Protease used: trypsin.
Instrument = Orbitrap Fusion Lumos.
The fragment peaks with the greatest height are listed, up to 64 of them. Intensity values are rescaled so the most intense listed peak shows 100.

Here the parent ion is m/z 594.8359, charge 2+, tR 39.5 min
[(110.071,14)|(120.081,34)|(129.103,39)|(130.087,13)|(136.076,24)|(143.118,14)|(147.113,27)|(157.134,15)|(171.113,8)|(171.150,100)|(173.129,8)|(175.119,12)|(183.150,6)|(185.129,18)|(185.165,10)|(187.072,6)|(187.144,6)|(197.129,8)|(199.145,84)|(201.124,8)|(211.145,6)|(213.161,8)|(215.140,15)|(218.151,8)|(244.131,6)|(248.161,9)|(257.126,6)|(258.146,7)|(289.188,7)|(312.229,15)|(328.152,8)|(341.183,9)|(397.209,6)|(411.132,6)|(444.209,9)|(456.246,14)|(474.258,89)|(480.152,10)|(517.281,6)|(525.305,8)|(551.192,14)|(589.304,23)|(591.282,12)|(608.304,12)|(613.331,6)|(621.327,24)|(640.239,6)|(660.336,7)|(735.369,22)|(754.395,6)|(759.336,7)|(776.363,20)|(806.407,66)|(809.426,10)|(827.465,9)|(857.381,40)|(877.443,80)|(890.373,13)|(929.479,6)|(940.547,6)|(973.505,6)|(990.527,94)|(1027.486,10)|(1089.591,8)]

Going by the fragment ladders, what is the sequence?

The precursor sits at m/z 594.8359 with charge 2+, so the neutral mass is 1187.657 Da.

y series, read from the C-terminus, beginning at water plus a proton (19.018):
y1 147.113: +128.095 = K
y? 474.258: +327.145 = a gap, not read here
y? 621.327: +147.069 = F
y? 735.369: +114.042 = N
y? 806.407: +71.038 = A
y? 877.443: +71.036 = A
y? 990.527: +113.084 = L/I
y? 1089.591: +99.064 = V
End of the y ladder to MH+: 99.07 = V

b ladder (N-terminus first), start = proton (1.007):
b2 199.145: +198.138 = perhaps V + V
b3 312.229: +113.084 = L/I

Result: VVLAANF{327.145}K, incomplete where a mass is shown. I and L are not distinguished.

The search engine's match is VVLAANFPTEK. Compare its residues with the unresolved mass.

327.145 = PTE (calculated 327.143)
Calculated mass 1187.655 Da; observed 1187.657 Da.

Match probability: 99%
Annotated peaks:
mz,ion
147.11,y1
474.26,y4
621.33,y5
735.37,y6
806.41,y7
877.44,y8
990.53,y9
1089.59,y10
199.15,b2
312.23,b3
129.10,y1-H2O
130.09,y1-NH3
258.15,y2-H2O
456.25,y4-H2O
973.51,y9-NH3
171.15,a2
157.13,internal LA-CO
185.13,internal LA
185.17,internal VL-CO
213.16,internal VL
257.13,internal AAN
328.15,internal PTE
120.08,F immonium